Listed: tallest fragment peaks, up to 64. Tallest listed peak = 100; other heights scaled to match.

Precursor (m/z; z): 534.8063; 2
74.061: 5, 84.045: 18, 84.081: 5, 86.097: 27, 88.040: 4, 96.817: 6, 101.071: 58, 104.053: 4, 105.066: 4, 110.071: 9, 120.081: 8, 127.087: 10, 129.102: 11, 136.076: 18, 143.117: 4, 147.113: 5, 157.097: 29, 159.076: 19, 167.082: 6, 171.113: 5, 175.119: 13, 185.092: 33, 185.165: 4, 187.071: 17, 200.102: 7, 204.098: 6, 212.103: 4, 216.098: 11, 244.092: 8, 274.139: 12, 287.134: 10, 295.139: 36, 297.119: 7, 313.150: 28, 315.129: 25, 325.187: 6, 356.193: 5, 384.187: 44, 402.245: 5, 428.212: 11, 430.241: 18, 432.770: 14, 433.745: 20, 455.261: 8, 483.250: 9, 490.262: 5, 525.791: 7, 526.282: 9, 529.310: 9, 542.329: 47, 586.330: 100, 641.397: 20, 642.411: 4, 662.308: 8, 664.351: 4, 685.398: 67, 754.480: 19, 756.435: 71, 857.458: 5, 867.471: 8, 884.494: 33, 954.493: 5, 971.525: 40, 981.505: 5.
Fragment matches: 147.113 = y1 | 542.329 = y5 | 641.397 = y6 | 754.480 = y7 | 187.071 = b2 | 315.129 = b3 | 428.212 = b4 | 129.102 = y1-H2O | 297.119 = b3-H2O | 88.040 = a1 | 159.076 = a2 | 287.134 = a3 | 325.187 = int PNL | 84.045 = imm(Q-NH3) | 84.081 = imm(K-NH3) | 86.097 = imm(L/I) | 101.071 = imm(Q)
Match: DAQLVPNLAK, almost certain, 99%
Mass error: +0.5 ppm
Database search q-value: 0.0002
Neutral mass: 1067.598 Da
Residues the ladder does not order: D1-A2, P6-A9

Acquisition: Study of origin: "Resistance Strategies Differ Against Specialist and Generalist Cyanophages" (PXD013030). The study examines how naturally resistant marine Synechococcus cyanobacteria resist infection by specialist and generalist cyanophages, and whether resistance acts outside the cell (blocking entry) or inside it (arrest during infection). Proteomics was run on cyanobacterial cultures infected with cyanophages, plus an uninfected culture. Sample details: organism: Synechococcus; treatment: cyanophage infection. Proteins were subjected to digestion with trypsin. Fragmentation was carried out by HCD, with Q Exactive as the instrument.